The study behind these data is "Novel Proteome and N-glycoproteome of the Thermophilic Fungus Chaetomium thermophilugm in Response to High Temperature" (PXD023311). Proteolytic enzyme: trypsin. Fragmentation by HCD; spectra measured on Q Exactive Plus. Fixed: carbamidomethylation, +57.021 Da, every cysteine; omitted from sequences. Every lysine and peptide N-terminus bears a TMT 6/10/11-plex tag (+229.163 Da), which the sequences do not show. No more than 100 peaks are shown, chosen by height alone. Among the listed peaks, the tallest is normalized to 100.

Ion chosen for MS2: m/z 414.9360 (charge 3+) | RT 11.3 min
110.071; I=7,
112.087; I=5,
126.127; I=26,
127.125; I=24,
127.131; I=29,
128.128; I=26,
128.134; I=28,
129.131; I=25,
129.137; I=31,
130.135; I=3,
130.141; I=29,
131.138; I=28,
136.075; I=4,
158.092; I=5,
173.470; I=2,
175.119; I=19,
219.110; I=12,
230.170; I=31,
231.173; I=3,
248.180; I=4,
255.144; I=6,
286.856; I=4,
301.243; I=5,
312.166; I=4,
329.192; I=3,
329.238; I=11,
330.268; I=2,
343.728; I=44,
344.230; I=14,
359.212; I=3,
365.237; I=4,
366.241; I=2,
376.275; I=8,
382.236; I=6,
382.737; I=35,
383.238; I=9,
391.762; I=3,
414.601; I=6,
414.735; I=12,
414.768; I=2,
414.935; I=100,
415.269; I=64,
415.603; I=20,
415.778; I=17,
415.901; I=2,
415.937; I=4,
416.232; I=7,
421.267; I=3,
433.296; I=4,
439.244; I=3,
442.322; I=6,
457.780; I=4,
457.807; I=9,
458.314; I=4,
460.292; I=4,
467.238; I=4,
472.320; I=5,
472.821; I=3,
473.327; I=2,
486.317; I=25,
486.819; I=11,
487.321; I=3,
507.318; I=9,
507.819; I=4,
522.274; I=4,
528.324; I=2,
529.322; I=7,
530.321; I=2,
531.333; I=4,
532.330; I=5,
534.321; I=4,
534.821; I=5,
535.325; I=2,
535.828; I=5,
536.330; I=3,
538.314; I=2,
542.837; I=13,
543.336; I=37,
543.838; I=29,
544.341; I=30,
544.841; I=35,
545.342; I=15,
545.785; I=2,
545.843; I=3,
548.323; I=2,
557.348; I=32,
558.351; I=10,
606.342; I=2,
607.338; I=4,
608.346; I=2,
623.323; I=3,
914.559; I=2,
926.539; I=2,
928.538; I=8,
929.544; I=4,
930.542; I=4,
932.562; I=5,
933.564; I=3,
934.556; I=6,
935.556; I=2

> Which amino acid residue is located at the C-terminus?
Arginine, symbol R.

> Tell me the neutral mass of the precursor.
Take the m/z, subtract 1.00728, multiply what remains by 3, and you get 1241.786 Da.

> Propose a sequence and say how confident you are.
{"VIDKGPR": 0.99}

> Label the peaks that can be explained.
- 112.087: immonium R-NH3
- 126.127: tag reporter
- 127.125: tag reporter
- 127.131: tag reporter
- 128.128: tag reporter
- 128.134: tag reporter
- 129.131: tag reporter
- 129.137: tag reporter
- 130.135: tag reporter
- 130.141: tag reporter
- 131.138: tag reporter
- 158.092: y1-NH3
- 175.119: y1
- 230.170: tag ion
- 231.173: tag ion isotope
- 255.144: y2-NH3
- 301.243: a1
- 312.166: y3-NH3
- 329.192: y3
- 329.238: b1
- 343.728: y4++
- 344.230: y4++ isotope
- 414.935: p+++
- 415.269: p+++ isotope
- 415.603: p+++ 2nd isotope
- 415.937: p+++ 3rd isotope
- 442.322: b2
- 457.780: y6++
- 457.807: b4++
- 486.317: b5++
- 486.819: b5++ isotope
- 487.321: b5++ 2nd isotope
- 557.348: b3
- 558.351: b3 isotope
- 914.559: y6

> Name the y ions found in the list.
y1, y3, y4 and y6.